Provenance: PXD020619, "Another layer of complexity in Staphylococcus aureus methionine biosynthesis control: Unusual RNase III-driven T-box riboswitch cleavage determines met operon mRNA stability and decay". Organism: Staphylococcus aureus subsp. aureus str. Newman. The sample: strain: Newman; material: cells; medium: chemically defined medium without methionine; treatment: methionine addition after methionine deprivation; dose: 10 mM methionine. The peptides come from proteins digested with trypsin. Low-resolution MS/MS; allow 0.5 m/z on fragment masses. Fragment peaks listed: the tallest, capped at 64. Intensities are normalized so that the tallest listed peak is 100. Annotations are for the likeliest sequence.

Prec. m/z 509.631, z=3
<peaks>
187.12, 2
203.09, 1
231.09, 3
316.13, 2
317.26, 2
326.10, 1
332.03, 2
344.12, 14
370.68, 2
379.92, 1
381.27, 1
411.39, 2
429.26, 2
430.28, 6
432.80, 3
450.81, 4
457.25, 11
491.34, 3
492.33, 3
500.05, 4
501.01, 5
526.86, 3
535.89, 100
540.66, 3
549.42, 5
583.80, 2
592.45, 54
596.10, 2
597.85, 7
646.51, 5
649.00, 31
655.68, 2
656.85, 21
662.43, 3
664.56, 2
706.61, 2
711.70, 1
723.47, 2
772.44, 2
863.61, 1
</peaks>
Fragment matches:
| m/z | ion |
|---|---|
| 231.09 | b(2) |
| 316.13 | a(3) |
| 317.26 | y(3) |
| 344.12 | b(3) |
| 430.28 | y(4) |
| 450.81 | y(8)^2 |
| 457.25 | b(4) |
| 526.86 | y(10)-18^2 |
| 535.89 | y(10)^2 |
| 549.42 | b(10)^2 |
| 592.45 | y(11)^2 |
| 649.00 | y(12)^2 |
| 662.43 | b(12)^2 |
| 706.61 | y(13)^2 |
| 772.44 | y(7) |
Call: DDLLGLKENVIIGK (99%)
Modified residues: none | Chemical formula: C68H119N17O22 | Theoretical neutral mass: 1525.8716 Da | Intensity explained: 75% | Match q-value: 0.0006 | Protein: DNA-directed RNA polymerase subunit beta' (rpoC, P60284)